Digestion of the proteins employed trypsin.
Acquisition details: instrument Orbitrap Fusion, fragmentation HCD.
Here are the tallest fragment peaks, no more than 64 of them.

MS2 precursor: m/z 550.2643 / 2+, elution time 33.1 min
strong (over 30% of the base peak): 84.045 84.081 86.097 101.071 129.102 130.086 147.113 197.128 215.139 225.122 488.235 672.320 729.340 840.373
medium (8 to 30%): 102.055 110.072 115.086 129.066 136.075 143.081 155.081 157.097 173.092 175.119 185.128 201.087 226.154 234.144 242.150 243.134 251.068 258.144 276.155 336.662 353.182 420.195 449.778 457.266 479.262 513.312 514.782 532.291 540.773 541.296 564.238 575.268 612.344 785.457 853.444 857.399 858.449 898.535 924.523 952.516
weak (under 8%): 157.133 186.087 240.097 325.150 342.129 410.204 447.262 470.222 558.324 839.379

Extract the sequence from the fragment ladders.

The uncharged mass of the precursor at m/z 550.2643 (2+) is 1098.514 Da.

With water plus a proton (19.018) as the starting point, the y ladder from the C-terminus reads:
y1 147.113: +128.095 = K
y2 276.155: +129.042 = E
y4 488.235: +212.080 = possibly D + P (order not shown)
y5 575.268: +87.033 = S
y6 672.320: +97.052 = P
y7 729.340: +57.020 = G
y8 857.399: +128.059 = Q
Spacing between the final y ion and MH+: 242.12 = possibly E + L/I, or K + N (order not shown)

Together the steps give [242.12 Da]QGPS[212.080 Da]EK, with each open stretch written as its mass.

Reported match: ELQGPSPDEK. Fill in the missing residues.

The gap of 242.12 is EL, calculated 242.127.
The gap of 212.080 is PD, calculated 212.080.
Peptide mass: 1098.519 Da (calculated).

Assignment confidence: 99%
Explained peaks: {"147.113": "y1", "276.155": "y2", "488.235": "y4", "575.268": "y5", "672.320": "y6", "336.662": "y6++", "729.340": "y7", "857.399": "y8", "243.134": "b2", "129.102": "y1-H2O", "130.086": "y1-NH3", "258.144": "y2-H2O", "470.222": "y4-H2O", "840.373": "y8-NH3", "420.195": "y8-H2O++", "225.122": "b2-H2O", "353.182": "b3-H2O", "410.204": "b4-H2O", "102.055": "a1", "215.139": "a2", "155.081": "int(GP)", "186.087": "int(QG)", "242.150": "int(LQ)", "342.129": "int(PDE)", "84.045": "imm E-H2O", "84.081": "imm K-NH3", "86.097": "imm L/I", "101.071": "imm Q"}